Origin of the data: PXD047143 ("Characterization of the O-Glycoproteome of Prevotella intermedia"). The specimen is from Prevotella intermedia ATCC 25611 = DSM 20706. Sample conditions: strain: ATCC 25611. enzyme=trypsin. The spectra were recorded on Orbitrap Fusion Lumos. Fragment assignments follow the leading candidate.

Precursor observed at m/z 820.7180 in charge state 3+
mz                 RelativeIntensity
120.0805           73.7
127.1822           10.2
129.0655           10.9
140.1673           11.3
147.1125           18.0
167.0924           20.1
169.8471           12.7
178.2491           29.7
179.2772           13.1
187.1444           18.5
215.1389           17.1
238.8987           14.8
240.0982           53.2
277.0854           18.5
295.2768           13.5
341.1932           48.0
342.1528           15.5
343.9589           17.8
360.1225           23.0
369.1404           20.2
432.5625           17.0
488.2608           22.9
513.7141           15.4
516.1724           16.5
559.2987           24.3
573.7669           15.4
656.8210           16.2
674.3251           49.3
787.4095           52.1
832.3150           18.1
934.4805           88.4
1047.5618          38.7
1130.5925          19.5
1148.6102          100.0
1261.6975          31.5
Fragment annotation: imm F 120.0805 | y1 147.1125 | internal IT-CO 187.1444 | internal IT 215.1389 | b2-H2O 240.0982 | internal EM(ox) 277.0854 | y2 341.1932 | b3-H2O 369.1404 | y3 488.2608 | b4-H2O 516.1724 | y4 559.2987 | y5 674.3251 | y6 787.4095 | b7-H2O 832.3150 | y7 934.4805 | y8 1047.5618 | y9-H2O 1130.5925 | y9 1148.6102 | y10 1261.6975
Interpretation: EQEM(ox)TSQSDFITLFIDAFH(cam)K, 90%
PTMs: oxidation on M4 and carbamidomethylation on H19
Elemental formula: C109H162N26O37S
Calculated monoisotopic mass: 2459.1315 Da
Explained intensity: 74%
Measured neutral mass: 2459.132 Da
Residues whose order the peaks leave open: E1-F10